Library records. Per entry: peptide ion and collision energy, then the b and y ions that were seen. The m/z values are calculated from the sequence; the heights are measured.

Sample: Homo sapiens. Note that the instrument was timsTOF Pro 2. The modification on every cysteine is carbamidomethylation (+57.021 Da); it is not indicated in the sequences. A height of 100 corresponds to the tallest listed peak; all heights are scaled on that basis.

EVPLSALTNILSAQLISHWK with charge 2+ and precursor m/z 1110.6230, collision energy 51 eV
mass=229.118, height=28 (b2)
mass=326.171, height=51 (b3)
mass=333.192, height=22 (y2)
mass=439.255, height=21 (b4)
mass=470.251, height=62 (y3)
mass=526.287, height=28 (b5)
mass=557.283, height=100 (y4)
mass=597.324, height=41 (b6)
mass=670.367, height=54 (y5)
mass=710.408, height=43 (b7)
mass=783.451, height=67 (y6)
mass=811.456, height=42 (b8)
mass=911.510, height=22 (y7)
mass=925.499, height=56 (b9)
mass=982.547, height=66 (y8)
mass=1038.583, height=50 (b10)
mass=1069.579, height=49 (y9)
mass=1151.667, height=68 (b11)
mass=1182.663, height=72 (y10)
mass=1238.699, height=11 (b12)
mass=1295.747, height=23 (y11)
mass=1309.736, height=73 (b13)
mass=1409.790, height=37 (y12)
mass=1437.795, height=19 (b14)
mass=1510.838, height=22 (y13)
mass=1550.879, height=47 (b15)
mass=1623.922, height=49 (y14)
mass=1663.963, height=10 (b16)
mass=1694.959, height=19 (y15)

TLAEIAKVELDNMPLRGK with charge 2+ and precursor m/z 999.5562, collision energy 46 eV
mass=528.303, height=54 (b5)
mass=570.372, height=56 (y5)
mass=599.340, height=26 (b6)
mass=727.435, height=98 (b7)
mass=815.456, height=100 (y7)
mass=826.503, height=22 (b8)
mass=955.546, height=94 (b9)
mass=1043.567, height=24 (y9)
mass=1068.630, height=42 (b10)
mass=1183.657, height=64 (b11)
mass=1271.678, height=22 (y11)

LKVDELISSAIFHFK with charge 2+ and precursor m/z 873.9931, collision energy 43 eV
mass=294.181, height=86 (y2)
mass=341.255, height=29 (b3)
mass=431.240, height=80 (y3)
mass=456.282, height=86 (b4)
mass=578.309, height=52 (y4)
mass=585.324, height=46 (b5)
mass=691.393, height=14 (y5)
mass=698.408, height=33 (b6)
mass=762.430, height=14 (y6)
mass=811.492, height=34 (b7)
mass=849.462, height=34 (y7)
mass=898.524, height=73 (b8)
mass=936.494, height=100 (y8)
mass=1049.578, height=56 (y9)
mass=1162.662, height=13 (y10)
mass=1169.678, height=27 (b11)
mass=1291.704, height=13 (y11)
mass=1406.731, height=13 (y12)

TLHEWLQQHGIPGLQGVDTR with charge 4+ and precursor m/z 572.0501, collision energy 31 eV
mass=276.167, height=55 (y2)
mass=352.198, height=75 (b3)
mass=391.194, height=31 (y3)
mass=481.241, height=34 (b4)
mass=490.262, height=32 (y4)
mass=547.283, height=100 (y5)
mass=615.804, height=61 (b10 2+)
mass=667.320, height=74 (b5)
mass=672.346, height=31 (b11 2+)
mass=675.342, height=14 (y6)
mass=749.383, height=45 (b13 2+)
mass=753.395, height=47 (y14 2+)
mass=780.404, height=48 (b6)
mass=805.926, height=29 (b14 2+)
mass=908.462, height=62 (b7)
mass=942.500, height=56 (y9)
mass=1036.521, height=52 (b8)
mass=1173.580, height=17 (b9)
mass=1230.601, height=30 (b10)

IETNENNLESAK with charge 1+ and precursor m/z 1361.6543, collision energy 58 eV
mass=547.309, height=100 (y5)
mass=775.394, height=85 (y7)
mass=815.353, height=73 (b7)
mass=928.437, height=60 (b8)
mass=1119.528, height=12 (y10)

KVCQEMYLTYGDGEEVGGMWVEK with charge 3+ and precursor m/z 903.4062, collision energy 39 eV
mass=375.224, height=34 (y3)
mass=470.207, height=74 (b7 2+)
mass=561.303, height=66 (y4)
mass=645.302, height=53 (b5)
mass=692.344, height=27 (y5)
mass=744.828, height=78 (b12 2+)
mass=749.365, height=18 (y6)
mass=776.343, height=79 (b6)
mass=806.387, height=100 (y7)
mass=902.382, height=30 (b15 2+)
mass=905.455, height=15 (y8)
mass=939.406, height=73 (b7)
mass=1034.498, height=73 (y9)
mass=1052.490, height=69 (b8)
mass=1153.538, height=37 (b9)
mass=1163.540, height=14 (y10)
mass=1220.562, height=59 (y11)
mass=1316.601, height=60 (b10)
mass=1335.589, height=36 (y12)
mass=1392.610, height=16 (y13)
mass=1488.650, height=42 (b12)
mass=1555.673, height=79 (y14)
mass=1656.721, height=37 (y15)

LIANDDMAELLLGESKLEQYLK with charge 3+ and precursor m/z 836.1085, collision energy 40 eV
mass=260.197, height=12 (y2)
mass=298.213, height=58 (b3)
mass=423.260, height=62 (y3)
mass=504.790, height=26 (y8 2+)
mass=551.319, height=52 (y4)
mass=597.822, height=43 (y10 2+)
mass=654.364, height=83 (y11 2+)
mass=680.361, height=49 (y5)
mass=773.350, height=28 (b7)
mass=793.445, height=39 (y6)
mass=831.969, height=62 (y14 2+)
mass=844.387, height=11 (b8)
mass=867.488, height=70 (y15 2+)
mass=933.008, height=11 (y16 2+)
mass=973.430, height=16 (b9)
mass=990.522, height=100 (y17 2+)
mass=1008.572, height=11 (y8)
mass=1048.035, height=52 (y18 2+)
mass=1086.514, height=26 (b10)
mass=1105.057, height=44 (y19 2+)
mass=1124.064, height=33 (b20 2+)
mass=1140.575, height=59 (y20 2+)
mass=1194.636, height=24 (y10)
mass=1197.117, height=29 (y21 2+)
mass=1199.598, height=24 (b11)
mass=1307.721, height=30 (y11)
mass=1420.805, height=30 (y12)
mass=1533.889, height=12 (y13)
mass=1662.931, height=23 (y14)

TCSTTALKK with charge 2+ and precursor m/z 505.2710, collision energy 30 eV
mass=262.086, height=47 (b2)
mass=275.208, height=91 (y2)
mass=388.292, height=100 (y3)
mass=560.377, height=75 (y5)
mass=661.424, height=93 (y6)
mass=735.334, height=53 (b7)
mass=748.456, height=47 (y7)
mass=908.487, height=47 (y8)

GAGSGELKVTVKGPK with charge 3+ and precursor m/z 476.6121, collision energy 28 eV
mass=244.166, height=49 (y2)
mass=301.187, height=58 (y3)
mass=428.784, height=50 (y8 2+)
mass=429.282, height=100 (y4)
mass=485.326, height=48 (y9 2+)
mass=528.350, height=59 (y5)
mass=621.874, height=30 (y12 2+)
mass=629.398, height=59 (y6)
mass=641.362, height=22 (b14 2+)
mass=650.385, height=64 (y13 2+)
mass=685.904, height=32 (y14 2+)
mass=728.466, height=22 (y7)
mass=799.431, height=56 (b9)
mass=856.561, height=79 (y8)
mass=969.646, height=66 (y9)

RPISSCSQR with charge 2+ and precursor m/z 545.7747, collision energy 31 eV
mass=367.245, height=79 (b3)
mass=541.309, height=85 (b5)
mass=637.272, height=57 (y5)
mass=724.304, height=21 (y6)
mass=788.372, height=100 (b7)
mass=837.388, height=41 (y7)
mass=916.431, height=34 (b8)
mass=934.441, height=46 (y8)

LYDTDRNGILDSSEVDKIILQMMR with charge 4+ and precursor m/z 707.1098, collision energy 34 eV
mass=277.155, height=13 (b2)
mass=468.215, height=100 (b8 2+)
mass=516.806, height=51 (y8 2+)
mass=574.320, height=61 (y9 2+)
mass=623.854, height=60 (y10 2+)
mass=678.343, height=30 (y5)
mass=791.427, height=27 (y6)
mass=889.463, height=13 (y15 2+)
mass=904.511, height=60 (y7)
mass=1048.506, height=45 (b9)

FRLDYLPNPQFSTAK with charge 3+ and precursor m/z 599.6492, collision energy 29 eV
mass=319.198, height=49 (y3)
mass=389.708, height=51 (y7 2+)
mass=404.721, height=52 (b6 2+)
mass=406.230, height=59 (y4)
mass=417.261, height=19 (b3)
mass=495.256, height=66 (y9 2+)
mass=532.288, height=54 (b4)
mass=553.298, height=100 (y5)
mass=558.795, height=49 (b9 2+)
mass=681.357, height=19 (y6)
mass=695.351, height=79 (b5)
mass=696.359, height=45 (b11 2+)
mass=778.409, height=68 (y7)
mass=790.399, height=31 (b13 2+)
mass=808.435, height=80 (b6)
mass=892.452, height=41 (y8)
mass=905.488, height=23 (b7)
mass=989.505, height=35 (y9)
mass=1019.531, height=22 (b8)

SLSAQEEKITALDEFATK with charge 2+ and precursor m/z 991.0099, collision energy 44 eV
mass=248.160, height=52 (y2)
mass=466.266, height=38 (y4)
mass=595.309, height=14 (y5)
mass=616.294, height=99 (b6)
mass=710.336, height=44 (y6)
mass=873.431, height=17 (b8)
mass=986.515, height=72 (b9)
mass=995.504, height=18 (y9)
mass=1108.589, height=38 (y10)
mass=1236.683, height=28 (y11)
mass=1271.684, height=100 (b12)
mass=1365.726, height=35 (y12)
mass=1386.711, height=58 (b13)
mass=1494.769, height=20 (y13)
mass=1515.754, height=15 (b14)
mass=1622.827, height=15 (y14)

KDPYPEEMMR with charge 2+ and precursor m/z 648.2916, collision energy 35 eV
mass=244.129, height=47 (b2)
mass=341.182, height=78 (b3)
mass=437.200, height=23 (y3)
mass=504.245, height=44 (b4)
mass=566.242, height=20 (y4)
mass=695.285, height=45 (y5)
mass=792.338, height=100 (y6)
mass=955.401, height=58 (y7)
mass=990.424, height=24 (b8)
mass=1052.454, height=47 (y8)
mass=1167.481, height=75 (y9)